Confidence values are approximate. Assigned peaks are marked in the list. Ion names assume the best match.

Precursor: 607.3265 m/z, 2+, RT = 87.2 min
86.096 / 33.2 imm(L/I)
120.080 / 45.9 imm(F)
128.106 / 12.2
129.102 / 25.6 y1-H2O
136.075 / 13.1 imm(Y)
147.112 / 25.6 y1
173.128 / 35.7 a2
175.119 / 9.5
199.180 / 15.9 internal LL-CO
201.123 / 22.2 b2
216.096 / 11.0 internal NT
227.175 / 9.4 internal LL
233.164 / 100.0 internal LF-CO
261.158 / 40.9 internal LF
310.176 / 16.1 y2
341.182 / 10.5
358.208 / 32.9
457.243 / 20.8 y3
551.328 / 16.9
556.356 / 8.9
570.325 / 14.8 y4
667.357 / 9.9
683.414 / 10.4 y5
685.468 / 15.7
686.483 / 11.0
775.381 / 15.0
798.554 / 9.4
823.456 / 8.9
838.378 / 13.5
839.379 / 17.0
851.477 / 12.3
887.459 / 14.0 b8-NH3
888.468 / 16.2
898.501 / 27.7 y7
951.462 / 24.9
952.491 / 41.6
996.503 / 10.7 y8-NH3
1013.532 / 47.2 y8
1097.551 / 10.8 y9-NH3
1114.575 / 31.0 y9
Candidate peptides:
* VTDNTLLFYK, 0.99
Modified residues: none; Chemical formula: C57H88N12O17; Calculated monoisotopic mass: 1212.6390 Da; Mass error: -0.5 ppm; Explained intensity: 67%; Bond coverage: 8 of 9; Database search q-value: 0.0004

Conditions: Sample details: organism: Saccharomyces cerevisiae. The protein sample was treated with trypsin for digestion. Fragmentation mode: HCD.